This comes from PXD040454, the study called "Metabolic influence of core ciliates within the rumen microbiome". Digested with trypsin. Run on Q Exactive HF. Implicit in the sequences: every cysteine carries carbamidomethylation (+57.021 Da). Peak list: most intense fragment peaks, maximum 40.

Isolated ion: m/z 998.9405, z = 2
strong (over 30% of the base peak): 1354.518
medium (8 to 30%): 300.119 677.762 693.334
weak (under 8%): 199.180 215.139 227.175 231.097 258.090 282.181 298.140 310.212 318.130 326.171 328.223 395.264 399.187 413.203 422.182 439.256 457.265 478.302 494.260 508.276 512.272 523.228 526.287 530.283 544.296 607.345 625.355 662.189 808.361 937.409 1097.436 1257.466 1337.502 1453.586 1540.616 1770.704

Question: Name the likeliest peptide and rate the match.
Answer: {"ILTESVPCCEDGLTCSR": "99%"}

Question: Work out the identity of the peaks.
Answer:
* 422.18 = y3
* 523.23 = y4
* 693.33 = y6
* 808.36 = y7
* 937.41 = y8
* 1097.44 = y9
* 1257.47 = y10
* 1354.52 = y11
* 677.76 = y11++
* 1453.59 = y12
* 1540.62 = y13
* 1770.70 = y15
* 227.18 = b2
* 328.22 = b3
* 457.27 = b4
* 544.30 = b5
* 1337.50 = y11-NH3
* 310.21 = b3-H2O
* 439.26 = b4-H2O
* 526.29 = b5-H2O
* 625.36 = b6-H2O
* 199.18 = a2
* 215.14 = int LT
* 231.10 = int TE
* 258.09 = int PC
* 300.12 = int TES-H2O
* 318.13 = int TES
* 413.20 = int ESVP
* 662.19 = int PCCED

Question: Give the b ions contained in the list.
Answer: b2, b3, b4 and b5.